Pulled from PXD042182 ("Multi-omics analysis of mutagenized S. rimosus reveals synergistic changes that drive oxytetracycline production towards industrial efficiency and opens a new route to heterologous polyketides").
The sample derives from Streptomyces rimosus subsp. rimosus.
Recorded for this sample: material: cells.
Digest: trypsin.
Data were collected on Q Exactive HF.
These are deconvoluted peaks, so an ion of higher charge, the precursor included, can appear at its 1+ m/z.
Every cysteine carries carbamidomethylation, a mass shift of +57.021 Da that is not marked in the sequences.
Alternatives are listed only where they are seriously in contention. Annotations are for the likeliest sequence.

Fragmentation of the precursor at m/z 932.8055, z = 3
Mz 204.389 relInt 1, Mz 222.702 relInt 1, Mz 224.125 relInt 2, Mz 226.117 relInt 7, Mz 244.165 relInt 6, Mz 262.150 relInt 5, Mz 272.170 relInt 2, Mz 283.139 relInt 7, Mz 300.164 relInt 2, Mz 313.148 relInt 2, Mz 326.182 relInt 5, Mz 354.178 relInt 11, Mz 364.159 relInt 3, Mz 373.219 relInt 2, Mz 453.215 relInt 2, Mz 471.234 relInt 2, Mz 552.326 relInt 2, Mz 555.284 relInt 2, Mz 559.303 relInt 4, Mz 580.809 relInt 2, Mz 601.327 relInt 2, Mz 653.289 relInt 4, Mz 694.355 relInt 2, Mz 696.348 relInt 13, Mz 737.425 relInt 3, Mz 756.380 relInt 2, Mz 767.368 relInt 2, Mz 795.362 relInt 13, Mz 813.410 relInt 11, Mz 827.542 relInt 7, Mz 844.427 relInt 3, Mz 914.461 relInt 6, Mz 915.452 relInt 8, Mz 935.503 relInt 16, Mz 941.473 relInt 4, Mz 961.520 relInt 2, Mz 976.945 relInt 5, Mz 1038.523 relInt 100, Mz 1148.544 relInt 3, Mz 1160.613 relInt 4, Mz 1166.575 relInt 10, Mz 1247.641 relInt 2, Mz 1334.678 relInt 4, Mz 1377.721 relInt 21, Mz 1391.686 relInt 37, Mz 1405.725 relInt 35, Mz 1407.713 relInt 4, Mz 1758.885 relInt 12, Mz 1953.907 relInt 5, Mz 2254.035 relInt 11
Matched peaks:
m/z 226.117: internal PQ
m/z 244.165: y2
m/z 283.139: internal PQG
m/z 313.148: internal GTPG
m/z 354.178: internal PGAGA
m/z 471.234: y11²⁺
m/z 552.326: b6
m/z 555.284: y13²⁺
m/z 580.809: b13²⁺
m/z 694.355: b16-H2O²⁺
m/z 696.348: y17²⁺
m/z 756.380: y8
m/z 813.410: y9
m/z 844.427: b20²⁺
m/z 935.503: b10
m/z 941.473: y11
m/z 1038.523: y12
m/z 1160.613: b13
m/z 1166.575: y14
m/z 1247.641: b14
m/z 1334.678: b15
m/z 1377.721: a16
m/z 1391.686: y17
m/z 1405.725: b16
m/z 1758.885: b21
Assignment: GAAPVRPQGTPGASSAPGAGAPGAGPSGEAAPK
Confidence: 90%
PTMs: none
Molecular formula: C118H190N38O41
Theoretical neutral mass: 2795.3951 Da
Explained intensity: 75%
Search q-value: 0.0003
From protein: Serine/threonine-protein kinase AfsK (afsK5, A0ABY3ZCG2)
Organism: Streptomyces rimosus
Measured neutral mass: 2795.395 Da
Stretches of unproven order: G1-R6, P7-T10, P11-A13, P17-A19, G23-A24, P26-A31, P32-K33